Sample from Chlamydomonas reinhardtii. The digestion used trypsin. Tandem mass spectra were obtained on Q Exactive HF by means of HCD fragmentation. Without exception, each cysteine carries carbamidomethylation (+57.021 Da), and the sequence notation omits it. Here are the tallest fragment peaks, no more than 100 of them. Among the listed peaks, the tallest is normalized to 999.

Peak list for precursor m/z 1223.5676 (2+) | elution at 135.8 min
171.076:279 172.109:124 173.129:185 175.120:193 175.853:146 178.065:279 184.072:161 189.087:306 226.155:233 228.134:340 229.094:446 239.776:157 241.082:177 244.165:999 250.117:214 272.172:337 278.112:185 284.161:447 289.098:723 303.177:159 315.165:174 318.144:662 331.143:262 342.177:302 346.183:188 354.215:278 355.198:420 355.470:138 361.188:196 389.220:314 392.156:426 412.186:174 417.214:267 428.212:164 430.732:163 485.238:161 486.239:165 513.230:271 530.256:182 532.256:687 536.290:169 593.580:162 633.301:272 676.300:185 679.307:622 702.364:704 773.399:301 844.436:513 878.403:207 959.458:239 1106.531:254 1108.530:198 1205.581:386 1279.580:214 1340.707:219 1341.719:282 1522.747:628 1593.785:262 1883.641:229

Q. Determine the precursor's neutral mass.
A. The neutral mass is 2445.121 Da, from (m/z − 1.00728) × 2.

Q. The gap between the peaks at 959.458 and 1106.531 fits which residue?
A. The spacing of 147.073 matches phenylalanine (F), whose residue mass is 147.068.

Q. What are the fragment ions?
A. 171.076: b2-H2O | 189.087: b2 | 226.155: y2-H2O | 244.165: y2 | 284.161: b3-H2O | 315.165: int(SLN) | 318.144: int(PGY) | 331.143: int(GIC) | 342.177: int(LNN) | 354.215: y3-H2O | 355.198: y3-NH3 | 392.156: int(NNY) | 417.214: int(PGYV) | 513.230: b5-NH3 | 530.256: b5 | 532.256: y4 | 676.300: b6-NH3 | 679.307: int(PGYVFD) | 702.364: y6 | 773.399: y7 | 844.436: y8 | 959.458: y9 | 1106.531: y10 | 1205.581: y11 | 1522.747: y14 | 1593.785: y15

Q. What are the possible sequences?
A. TSLNNYCAPGYVFDAAGICQPK
How sure: very strong, 99%

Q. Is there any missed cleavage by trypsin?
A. It has none.

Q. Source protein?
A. Pherophorin domain-containing protein (CHLRE_06g258800v5, A0A2K3DMI5), residues 211 to 232; the same sequence is also encoded elsewhere (other genes: 1).